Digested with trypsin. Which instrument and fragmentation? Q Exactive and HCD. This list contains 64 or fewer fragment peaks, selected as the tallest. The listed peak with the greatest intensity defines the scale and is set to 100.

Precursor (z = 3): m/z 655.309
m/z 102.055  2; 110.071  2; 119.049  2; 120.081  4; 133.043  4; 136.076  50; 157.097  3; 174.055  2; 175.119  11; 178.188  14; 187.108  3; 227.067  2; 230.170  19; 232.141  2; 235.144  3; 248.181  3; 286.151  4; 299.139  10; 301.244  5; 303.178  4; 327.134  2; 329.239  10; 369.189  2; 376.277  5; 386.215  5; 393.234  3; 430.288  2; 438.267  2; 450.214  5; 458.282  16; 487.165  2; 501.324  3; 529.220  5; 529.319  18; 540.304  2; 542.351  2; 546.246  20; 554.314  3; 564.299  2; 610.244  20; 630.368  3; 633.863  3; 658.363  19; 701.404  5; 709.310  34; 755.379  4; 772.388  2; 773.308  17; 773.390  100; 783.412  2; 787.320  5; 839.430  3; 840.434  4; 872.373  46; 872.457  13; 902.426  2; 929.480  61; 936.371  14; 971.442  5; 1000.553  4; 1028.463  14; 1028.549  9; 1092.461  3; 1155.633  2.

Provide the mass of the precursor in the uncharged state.
1962.905 Da, from (m/z − 1.00728) × 3.

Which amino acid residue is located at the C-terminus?
Arginine (R)

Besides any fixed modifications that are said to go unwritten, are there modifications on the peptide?
Yes, it has a TMT 6/10/11-plex tag on the N-terminus, carbamidomethylation on C11 and oxidation on M12.

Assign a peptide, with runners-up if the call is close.
(+229.16)-VEAEDVGVYYC(+57.02)M(+15.99)QR [firm]

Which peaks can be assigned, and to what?
175.119 is y1; 303.178 is y2; 450.214 is y3; 610.244 is y4; 773.308 is y5; 936.371 is y6; 1092.461 is y8; 329.239 is b1; 458.282 is b2; 529.319 is b3; 658.363 is b4; 773.390 is b5; 872.457 is b6; 929.480 is b7; 1028.549 is b8; 286.151 is y2-NH3; 386.215 is y3-CH4SO; 546.246 is y4-CH4SO; 709.310 is y5-CH4SO; 872.373 is y6-CH4SO; 971.442 is y7-CH4SO; 1028.463 is y8-CH4SO; 755.379 is b5-H2O; 301.244 is a1; 430.288 is a2; 501.324 is a3; 630.368 is a4; 1000.553 is a8; 157.097 is internal-VG; 299.139 is internal-YY-CO; 327.134 is internal-YY; 487.165 is internal-YYC(+57.02); 102.055 is immonium E; 133.043 is immonium C(cam); 136.076 is immonium Y; 230.170 is whole tag

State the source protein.
Immunoglobulin kappa variable 2-40 (IGKV2-40, A0A087WW87), residues 104 to 117.

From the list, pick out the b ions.
b1, b2, b3, b4, b5, b6, b7 and b8.

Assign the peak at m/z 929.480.
m/z 929.480 corresponds to b7, i.e. the first 7 residues (VEAEDVG), charge 1+.

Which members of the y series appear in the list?
y1, y2, y3, y4, y5, y6 and y8.